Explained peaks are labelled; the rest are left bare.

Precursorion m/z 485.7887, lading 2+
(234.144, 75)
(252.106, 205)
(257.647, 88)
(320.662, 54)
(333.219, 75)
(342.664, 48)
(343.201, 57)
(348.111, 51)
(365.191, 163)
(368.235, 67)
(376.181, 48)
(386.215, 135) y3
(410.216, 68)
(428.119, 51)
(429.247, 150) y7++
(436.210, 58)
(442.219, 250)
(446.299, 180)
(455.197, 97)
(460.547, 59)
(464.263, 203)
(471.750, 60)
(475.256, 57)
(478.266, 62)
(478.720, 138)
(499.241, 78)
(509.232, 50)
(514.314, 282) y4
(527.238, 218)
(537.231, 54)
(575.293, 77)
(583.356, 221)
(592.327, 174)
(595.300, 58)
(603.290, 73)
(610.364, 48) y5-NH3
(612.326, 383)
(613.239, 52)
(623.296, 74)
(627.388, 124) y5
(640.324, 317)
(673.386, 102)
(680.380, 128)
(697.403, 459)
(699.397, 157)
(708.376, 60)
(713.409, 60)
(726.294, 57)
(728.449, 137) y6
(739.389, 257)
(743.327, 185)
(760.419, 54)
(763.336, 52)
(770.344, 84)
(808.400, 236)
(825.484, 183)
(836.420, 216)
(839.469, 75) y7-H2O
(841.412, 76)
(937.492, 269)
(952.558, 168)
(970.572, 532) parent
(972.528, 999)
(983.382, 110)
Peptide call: IETIKPNR
Estimated probability: 90%
Mods: none
Chemical formula: C42H75N13O13
Explained intensity: 16%
Neutral mass: 969.563 Da
Order taken from the database: P6-R8
Further peaks fit a co-eluting peptide: FQNHIVSK/2 at m/z 486.77, with y2 234.144, y4 446.299, b4 527.238, y5 583.356, b5 640.324, y6 697.403, b6 739.389

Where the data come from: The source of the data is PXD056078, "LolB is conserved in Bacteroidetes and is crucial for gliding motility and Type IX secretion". Organism: Flavobacterium johnsoniae. Digestion of the proteins employed trypsin. Spectra were acquired on timsTOF Pro.